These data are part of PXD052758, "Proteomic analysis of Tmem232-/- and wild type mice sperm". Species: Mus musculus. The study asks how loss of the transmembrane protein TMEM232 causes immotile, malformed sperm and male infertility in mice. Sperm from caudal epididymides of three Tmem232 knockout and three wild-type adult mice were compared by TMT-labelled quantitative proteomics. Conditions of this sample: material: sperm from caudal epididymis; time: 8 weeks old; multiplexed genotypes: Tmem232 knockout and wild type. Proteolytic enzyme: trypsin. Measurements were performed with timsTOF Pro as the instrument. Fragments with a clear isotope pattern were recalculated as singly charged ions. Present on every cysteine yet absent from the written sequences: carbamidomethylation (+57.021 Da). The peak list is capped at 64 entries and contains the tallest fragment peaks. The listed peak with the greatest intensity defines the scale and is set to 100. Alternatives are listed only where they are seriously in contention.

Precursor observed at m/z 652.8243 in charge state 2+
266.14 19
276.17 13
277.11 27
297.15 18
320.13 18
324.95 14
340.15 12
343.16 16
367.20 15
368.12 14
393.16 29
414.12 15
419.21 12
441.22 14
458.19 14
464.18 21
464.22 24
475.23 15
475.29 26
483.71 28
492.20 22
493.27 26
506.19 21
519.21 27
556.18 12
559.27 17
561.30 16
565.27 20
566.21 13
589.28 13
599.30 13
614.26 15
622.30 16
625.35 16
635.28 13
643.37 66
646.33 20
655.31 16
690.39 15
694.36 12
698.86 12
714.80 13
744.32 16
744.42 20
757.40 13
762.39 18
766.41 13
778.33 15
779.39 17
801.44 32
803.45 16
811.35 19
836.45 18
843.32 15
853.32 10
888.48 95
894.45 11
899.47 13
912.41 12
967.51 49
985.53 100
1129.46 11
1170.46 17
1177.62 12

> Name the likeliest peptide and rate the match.
DGFPSGTPALNTK, 0.99

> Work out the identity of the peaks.
475.29 y4, 643.37 y6, 744.42 y7, 801.44 y8, 888.48 y9, 985.53 y10, 493.27 y10^2+, 967.51 y10-18

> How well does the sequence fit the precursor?
That is an error of -5.2 ppm, since the calculated m/z is 652.8277.

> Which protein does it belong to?
Serine/threonine-protein kinase PAK 2 (Pak2, Q8CIN4), residues 148 to 160.

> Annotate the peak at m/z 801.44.
The peak at m/z 801.44 comes from y8, that is, the last 8 residues (GTPALNTK), charge 1+.